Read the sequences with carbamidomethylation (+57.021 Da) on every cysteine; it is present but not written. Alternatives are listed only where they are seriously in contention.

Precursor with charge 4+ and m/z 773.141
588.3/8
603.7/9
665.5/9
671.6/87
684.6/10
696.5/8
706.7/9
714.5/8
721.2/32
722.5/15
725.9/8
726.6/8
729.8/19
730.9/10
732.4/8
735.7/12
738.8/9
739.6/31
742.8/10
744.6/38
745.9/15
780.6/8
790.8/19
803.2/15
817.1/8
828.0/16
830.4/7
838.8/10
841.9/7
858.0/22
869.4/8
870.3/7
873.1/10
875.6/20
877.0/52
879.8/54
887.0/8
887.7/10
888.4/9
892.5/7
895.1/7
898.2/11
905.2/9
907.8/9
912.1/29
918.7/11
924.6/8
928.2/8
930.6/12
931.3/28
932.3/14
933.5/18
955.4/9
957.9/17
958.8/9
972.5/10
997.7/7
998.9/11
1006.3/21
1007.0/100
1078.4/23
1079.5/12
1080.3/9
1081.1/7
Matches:
* DGQKYEPLFPYFKSTFGERAFKLYSA (probable)
Monoisotopic mass: 3088.5335 Da | Bonds covered: 8 of 25 | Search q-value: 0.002 | From protein: Isoleucine--tRNA ligase, cytoplasmic (irs1, O13651) | Position in protein: 281-306 | Taxon: Schizosaccharomyces pombe | Order taken from the database: D1-E6, P7-L8, Y11-F12, S14-E18, R19-K22, L23-A26
What each peak is: 671.6 -> y17 3+, 879.8 -> b22 3+, 721.2 -> b6, 931.3 -> b8, 1078.4 -> b9, 957.9 -> y16 2+, 803.2 -> y14 2+, 932.3 -> b8 iso1, 1079.5 -> b9 iso1, 738.8 -> y13 2+, 955.4 -> y8, 588.3 -> b10 2+, 841.9 -> b14-H2O 2+

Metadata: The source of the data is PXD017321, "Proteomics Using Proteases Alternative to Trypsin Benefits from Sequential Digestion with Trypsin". Sample from Schizosaccharomyces pombe OY26. Conditions of this sample: strain: oy26; material: whole cell lysate; extract: in-gel digest with AspN. The digest was prepared with Asp-N. Instrument: LTQ Orbitrap Elite (fragmentation by CID). The fragment scans are low resolution (about ±0.5 m/z).